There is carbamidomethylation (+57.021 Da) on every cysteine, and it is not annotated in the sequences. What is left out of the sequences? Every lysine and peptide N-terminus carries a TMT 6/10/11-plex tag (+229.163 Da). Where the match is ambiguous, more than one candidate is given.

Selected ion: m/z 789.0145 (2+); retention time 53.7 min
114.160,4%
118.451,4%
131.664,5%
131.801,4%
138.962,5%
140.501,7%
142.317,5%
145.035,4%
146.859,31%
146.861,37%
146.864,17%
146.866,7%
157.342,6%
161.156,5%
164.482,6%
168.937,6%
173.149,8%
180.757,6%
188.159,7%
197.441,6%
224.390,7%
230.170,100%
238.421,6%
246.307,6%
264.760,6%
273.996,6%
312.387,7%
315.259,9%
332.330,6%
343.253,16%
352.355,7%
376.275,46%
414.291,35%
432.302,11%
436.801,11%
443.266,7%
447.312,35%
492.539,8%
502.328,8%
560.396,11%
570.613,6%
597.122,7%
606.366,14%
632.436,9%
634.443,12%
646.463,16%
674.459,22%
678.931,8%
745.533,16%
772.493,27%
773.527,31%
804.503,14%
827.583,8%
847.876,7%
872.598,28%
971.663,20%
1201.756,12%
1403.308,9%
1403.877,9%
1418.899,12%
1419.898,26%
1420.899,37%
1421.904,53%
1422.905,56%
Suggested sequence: SKVVVTEK
Probability correct: 0.98
Chemical formula: C63[13C]12H132N13[15N]3O19
Intensity explained: 34%
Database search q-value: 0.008
Observed mass: 1576.014 Da
Identified fragments: [(230.170, "whole tag"), (376.275, "y1"), (436.801, "b4²⁺"), (606.366, "y3"), (646.463, "a2"), (674.459, "b2"), (745.533, "a3"), (773.527, "b3"), (804.503, "y5"), (872.598, "b4"), (971.663, "b5"), (1201.756, "b7")]

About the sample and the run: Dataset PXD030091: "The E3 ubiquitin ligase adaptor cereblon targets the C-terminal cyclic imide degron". Species listed for the study: Homo sapiens and Bos taurus. The study maps C-terminal cyclic imide post-translational modifications in proteins and tests whether the E3 ligase adaptor cereblon recognises them as degrons. Proteomes of tissues (red blood cells, bovine lens) and human cell lines were profiled by TMT-labelled quantitative proteomics to see how cereblon regulates these modifications globally. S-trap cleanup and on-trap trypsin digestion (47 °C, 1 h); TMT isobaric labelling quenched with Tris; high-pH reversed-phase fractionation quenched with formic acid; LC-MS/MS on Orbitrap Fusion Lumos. Protein digestion was performed with trypsin. Instrument used: Orbitrap Fusion Lumos. Fragmentation used: HCD.